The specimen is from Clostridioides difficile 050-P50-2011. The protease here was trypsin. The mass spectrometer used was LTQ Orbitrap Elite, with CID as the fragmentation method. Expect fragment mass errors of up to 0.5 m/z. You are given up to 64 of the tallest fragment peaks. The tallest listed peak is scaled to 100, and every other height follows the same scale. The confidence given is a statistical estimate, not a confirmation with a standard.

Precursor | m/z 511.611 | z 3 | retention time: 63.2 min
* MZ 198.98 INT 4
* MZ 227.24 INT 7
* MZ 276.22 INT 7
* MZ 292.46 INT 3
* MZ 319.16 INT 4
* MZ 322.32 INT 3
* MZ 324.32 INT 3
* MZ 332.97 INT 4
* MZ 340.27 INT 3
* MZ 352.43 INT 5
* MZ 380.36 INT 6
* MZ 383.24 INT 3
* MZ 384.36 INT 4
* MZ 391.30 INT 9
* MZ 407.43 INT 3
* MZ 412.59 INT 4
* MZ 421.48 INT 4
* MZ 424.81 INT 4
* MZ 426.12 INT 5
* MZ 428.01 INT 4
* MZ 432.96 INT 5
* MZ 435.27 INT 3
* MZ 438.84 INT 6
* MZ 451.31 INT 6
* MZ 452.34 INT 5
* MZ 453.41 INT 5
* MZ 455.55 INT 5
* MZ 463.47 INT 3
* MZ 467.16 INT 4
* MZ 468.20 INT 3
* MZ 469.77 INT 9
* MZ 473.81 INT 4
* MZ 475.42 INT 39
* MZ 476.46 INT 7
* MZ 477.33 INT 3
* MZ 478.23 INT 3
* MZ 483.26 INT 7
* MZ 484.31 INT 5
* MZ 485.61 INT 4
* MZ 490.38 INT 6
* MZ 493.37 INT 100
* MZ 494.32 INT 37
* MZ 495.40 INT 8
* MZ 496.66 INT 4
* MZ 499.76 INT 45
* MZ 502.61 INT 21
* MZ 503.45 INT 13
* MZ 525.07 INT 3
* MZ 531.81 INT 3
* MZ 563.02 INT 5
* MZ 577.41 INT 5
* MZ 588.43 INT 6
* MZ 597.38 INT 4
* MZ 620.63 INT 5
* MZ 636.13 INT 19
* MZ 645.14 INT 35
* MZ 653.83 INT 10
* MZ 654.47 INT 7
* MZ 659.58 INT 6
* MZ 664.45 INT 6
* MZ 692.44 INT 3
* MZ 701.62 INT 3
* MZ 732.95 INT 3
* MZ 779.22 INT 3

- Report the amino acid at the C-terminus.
  The residue is arginine (R).

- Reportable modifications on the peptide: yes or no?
  None.

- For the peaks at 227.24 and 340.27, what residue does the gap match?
  The observed gap, 113.03, agrees with the residue mass of leucine or isoleucine (L/I), 113.08.

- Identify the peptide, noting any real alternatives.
  ILILDEATSSVDTR (0.99)

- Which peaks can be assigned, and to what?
  276.22	y2
391.30	y3
490.38	y4
577.41	y5
664.45	y6
383.24	y7(2+)
597.38	y11(2+)
653.83	y12(2+)
227.24	b2
340.27	b3
453.41	b4
645.14	y12-18(2+)
322.32	b3-18
469.77	b9-18(2+)

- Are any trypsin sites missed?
  Zero.

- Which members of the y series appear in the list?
  y2, y3, y4, y5, y6, y7, y11 and y12.

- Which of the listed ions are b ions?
  b2, b3 and b4.

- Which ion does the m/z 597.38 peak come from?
  At m/z 597.38 the ion is y11(2+), which denotes the last 11 residues (LDEATSSVDTR), charge 2+.